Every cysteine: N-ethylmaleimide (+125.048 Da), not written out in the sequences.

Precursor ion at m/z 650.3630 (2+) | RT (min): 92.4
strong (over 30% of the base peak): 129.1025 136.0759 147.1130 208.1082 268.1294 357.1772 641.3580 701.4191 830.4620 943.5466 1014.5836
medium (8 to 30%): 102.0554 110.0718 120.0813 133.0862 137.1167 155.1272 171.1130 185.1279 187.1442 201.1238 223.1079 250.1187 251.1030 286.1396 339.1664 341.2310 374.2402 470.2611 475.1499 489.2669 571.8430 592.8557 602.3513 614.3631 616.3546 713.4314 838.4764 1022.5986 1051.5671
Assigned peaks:
immonium E	102.06
y1-H2O+	129.10
y1+	147.11
int. AL	185.13
b2-H2O+	268.13
b2+	286.14
b3-H2O+	339.17
b3+	357.18
y3+	374.24
b4+	470.26
y4+	489.27
y10++	571.84
y5+	602.35
precursor-H2O++	641.36
y6+	701.42
y7+	830.46
y8+	943.55
y9+	1014.58
Shortlist:
#1 [Acetyl]-DKALEVLDQVK 0.90
Elemental formula: C57H98N14O20; Precursor error: +2.5 ppm; Measured neutral mass: 1298.711 Da; Order taken from the database: Q9-V10

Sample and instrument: The analysed material came from Drosophila melanogaster. Peptides were produced with trypsin as the protease. Spectra were recorded on Q Exactive Plus using HCD fragmentation.